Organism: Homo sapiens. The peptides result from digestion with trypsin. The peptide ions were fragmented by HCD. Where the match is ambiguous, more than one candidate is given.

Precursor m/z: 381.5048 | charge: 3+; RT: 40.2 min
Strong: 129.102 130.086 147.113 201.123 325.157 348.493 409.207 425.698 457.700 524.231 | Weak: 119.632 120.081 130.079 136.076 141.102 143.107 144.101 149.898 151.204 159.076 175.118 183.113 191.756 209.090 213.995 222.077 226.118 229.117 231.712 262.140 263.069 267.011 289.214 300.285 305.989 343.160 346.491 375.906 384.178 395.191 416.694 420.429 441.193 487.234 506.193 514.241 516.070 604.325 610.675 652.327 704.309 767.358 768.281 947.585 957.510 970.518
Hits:
#1 DLM(+15.99)DKDFDK (99%)
Modified residues: oxidation on M3; Calculated monoisotopic mass: 1141.4961 Da; Precursor mass error: -3.1 ppm; Intensity explained: 63%; Organism: Homo sapiens; Neutral mass: 1141.493 Da; Residues whose order the peaks leave open: none
Peak assignments: y1 (147.113), y2 (262.140), y3 (409.207), y4 (524.231), y5 (652.327), y6 (767.358), y6^2+ (384.178), y7^2+ (457.700), y8^2+ (514.241), b2 (229.117), b7^2+ (441.193), y1-H2O (129.102), y1-NH3 (130.086), y7-CH4SO^2+ (425.698), a2 (201.123), int. M(+15.99)D (263.069), int. M(+15.99)DKD (506.193), immonium F (120.081)